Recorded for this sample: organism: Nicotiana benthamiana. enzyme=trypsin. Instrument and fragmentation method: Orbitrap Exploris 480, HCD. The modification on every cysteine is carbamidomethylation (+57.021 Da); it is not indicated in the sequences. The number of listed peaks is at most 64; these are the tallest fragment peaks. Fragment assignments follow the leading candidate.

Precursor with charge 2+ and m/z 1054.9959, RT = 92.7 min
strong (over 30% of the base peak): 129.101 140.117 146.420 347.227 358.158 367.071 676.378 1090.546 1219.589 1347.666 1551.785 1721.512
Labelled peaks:
347.227,y3
676.378,y6
1090.546,y10
1219.589,y11
1347.666,y12
1551.785,y14
358.158,b3
129.101,y1-H2O
Sequence: DIEEAGFQEGEEVSLESLK
Estimated confidence: strong
Mods: none
Molecular formula: C90H141N21O37
Share of listed intensity explained: 69%
Backbone bonds with an ion: 7 of 18
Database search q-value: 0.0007
Measured neutral mass: 2107.977 Da
Order not shown by the fragments: D1-E3, E4-A5, G6-F7, G10-V13, S14-E16, S17-K19